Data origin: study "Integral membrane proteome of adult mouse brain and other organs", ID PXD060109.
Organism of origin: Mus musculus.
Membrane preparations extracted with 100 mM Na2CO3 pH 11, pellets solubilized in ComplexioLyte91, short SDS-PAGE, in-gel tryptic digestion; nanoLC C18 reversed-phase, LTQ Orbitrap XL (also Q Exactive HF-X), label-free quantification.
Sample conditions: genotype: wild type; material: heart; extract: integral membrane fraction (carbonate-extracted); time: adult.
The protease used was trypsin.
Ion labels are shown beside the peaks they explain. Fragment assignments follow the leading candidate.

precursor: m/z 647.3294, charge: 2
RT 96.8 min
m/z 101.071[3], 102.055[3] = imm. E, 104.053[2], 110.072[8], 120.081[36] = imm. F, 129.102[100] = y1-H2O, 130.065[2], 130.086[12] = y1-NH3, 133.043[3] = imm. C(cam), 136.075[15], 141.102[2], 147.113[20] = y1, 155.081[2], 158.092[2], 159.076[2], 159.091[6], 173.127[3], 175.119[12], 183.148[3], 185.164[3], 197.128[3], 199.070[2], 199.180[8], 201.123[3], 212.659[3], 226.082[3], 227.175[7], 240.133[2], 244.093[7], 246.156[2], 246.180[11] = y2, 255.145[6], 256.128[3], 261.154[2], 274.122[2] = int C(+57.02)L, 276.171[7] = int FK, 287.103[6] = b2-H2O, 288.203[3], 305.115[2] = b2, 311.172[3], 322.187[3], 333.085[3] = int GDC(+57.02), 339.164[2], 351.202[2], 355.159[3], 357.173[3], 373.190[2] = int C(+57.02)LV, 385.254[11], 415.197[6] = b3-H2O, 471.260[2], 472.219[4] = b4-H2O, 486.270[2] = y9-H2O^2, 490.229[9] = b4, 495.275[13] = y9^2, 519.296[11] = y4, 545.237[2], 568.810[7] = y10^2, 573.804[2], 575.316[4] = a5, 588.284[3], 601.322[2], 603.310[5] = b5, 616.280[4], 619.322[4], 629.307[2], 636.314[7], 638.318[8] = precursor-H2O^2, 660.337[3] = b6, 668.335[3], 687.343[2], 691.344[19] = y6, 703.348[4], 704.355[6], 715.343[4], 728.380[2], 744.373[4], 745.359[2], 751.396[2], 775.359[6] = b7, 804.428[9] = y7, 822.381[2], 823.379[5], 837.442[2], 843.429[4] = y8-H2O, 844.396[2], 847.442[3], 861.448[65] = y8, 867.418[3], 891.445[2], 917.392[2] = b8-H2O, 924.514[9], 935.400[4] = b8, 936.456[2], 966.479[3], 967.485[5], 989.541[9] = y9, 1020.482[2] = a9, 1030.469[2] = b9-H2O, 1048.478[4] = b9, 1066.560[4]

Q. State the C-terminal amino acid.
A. That is lysine (K).

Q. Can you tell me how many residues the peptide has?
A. The peptide is 11 residues long.

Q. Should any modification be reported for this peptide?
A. Yes, specifically formylation on the N-terminus and carbamidomethylation on C8.

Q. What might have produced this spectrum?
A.
#1 (+27.99)-EFKGLGDC(+57.02)LVK: 0.85
#2 other: 0.15

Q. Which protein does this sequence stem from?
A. ADP/ATP translocase 2 (Slc25a5, P51881), residues 153 to 163.

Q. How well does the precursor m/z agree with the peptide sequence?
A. Since the calculated m/z is 647.3290, the error works out to +0.6 ppm.

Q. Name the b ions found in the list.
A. b2, b4, b5, b6, b7, b8 and b9.

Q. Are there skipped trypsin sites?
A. After K3; 1 in total.